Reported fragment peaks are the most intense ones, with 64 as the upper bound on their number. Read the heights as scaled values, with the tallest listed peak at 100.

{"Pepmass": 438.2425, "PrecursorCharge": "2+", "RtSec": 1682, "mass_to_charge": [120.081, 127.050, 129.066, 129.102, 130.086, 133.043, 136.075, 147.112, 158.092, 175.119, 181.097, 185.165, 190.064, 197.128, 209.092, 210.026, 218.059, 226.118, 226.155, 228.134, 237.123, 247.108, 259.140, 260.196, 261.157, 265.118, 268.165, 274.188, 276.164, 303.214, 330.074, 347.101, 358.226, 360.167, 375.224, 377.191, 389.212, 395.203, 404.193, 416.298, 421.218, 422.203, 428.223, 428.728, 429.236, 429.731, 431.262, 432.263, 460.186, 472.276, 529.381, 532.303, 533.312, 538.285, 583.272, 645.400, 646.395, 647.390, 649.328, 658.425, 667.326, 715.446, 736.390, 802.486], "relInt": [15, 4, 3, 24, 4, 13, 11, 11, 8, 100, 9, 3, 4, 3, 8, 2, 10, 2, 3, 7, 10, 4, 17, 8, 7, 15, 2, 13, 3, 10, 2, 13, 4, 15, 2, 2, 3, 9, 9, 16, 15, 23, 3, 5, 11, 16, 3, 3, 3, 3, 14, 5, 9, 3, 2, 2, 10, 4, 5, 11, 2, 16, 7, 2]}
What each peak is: y1 (175.119), y2 (303.214), y3 (416.298), y4 (529.381), y5 (658.425), y6 (715.446), y6++ (358.226), b2 (218.059), b3 (347.101), b4 (460.186), y1-NH3 (158.092), a1 (133.043), a2 (190.064), p-H2O++ (429.236), p-NH3++ (429.731)
Assignment: C(cam)GEIIKR
Assignment confidence: 99%
Modified residues: carbamidomethylation on C1 | Calculated monoisotopic mass: 874.4695 Da | Intensity explained: 42% | Backbone bonds with an ion: 6 of 6 | Protein: Nucleoside diphosphate kinase B (LOC127374644, A0A8C4HBL2) | Organism: Dicentrarchus labrax | Peptide ends: one end was not made by the enzyme | Order taken from the database: none

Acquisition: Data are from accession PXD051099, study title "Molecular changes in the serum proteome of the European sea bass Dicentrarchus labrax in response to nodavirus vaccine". Biological source: Dicentrarchus labrax. The study characterises the serum proteome of European sea bass by shotgun proteomics and compares serum from fish vaccinated against red-spotted grouper nervous necrosis nodavirus (RGNNV) with serum from unvaccinated fish. Conditions of this sample: material: blood serum. The protein sample was treated with trypsin for digestion. The mass spectrometer was Orbitrap Exploris 480.